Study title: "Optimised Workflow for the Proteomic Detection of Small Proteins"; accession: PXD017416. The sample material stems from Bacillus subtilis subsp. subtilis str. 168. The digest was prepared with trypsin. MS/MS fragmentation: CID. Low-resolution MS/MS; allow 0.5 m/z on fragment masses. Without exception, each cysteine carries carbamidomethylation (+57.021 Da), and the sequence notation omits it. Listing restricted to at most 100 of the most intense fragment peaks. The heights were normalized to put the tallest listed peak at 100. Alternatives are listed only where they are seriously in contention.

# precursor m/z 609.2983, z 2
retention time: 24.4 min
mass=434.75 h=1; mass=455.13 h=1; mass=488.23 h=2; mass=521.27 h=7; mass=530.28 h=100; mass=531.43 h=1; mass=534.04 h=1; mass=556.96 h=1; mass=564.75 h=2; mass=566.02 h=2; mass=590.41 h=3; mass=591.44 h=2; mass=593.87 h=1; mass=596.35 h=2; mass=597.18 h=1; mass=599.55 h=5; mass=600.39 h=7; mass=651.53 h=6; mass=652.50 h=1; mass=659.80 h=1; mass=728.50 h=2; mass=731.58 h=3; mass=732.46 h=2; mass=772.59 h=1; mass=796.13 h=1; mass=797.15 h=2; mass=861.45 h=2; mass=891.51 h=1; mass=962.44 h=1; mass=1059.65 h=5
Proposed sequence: SAPTEDELIDK
Certainty: near certain, 99%
Formula: C51H84N12O22 | Theoretical neutral mass: 1216.5823 Da | Intensity explained: 70% | Bond coverage: 2 of 10 | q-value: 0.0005 | Protein: UPF0741 protein YwzC (ywzC, O32280) | Location: 57-67 | Species: Bacillus subtilis | Neutral mass: 1216.582 Da | Peptide ends: one end was not made by the enzyme | Residues the ladder does not order: S1-A2, P3-E7, L8-K11
Peak labels: 530.28 = y(9) 2+ | 521.27 = y(9)-H2O 2+ | 1059.65 = y(9) | 599.55 = y(5)-H2O | 488.23 = y(4)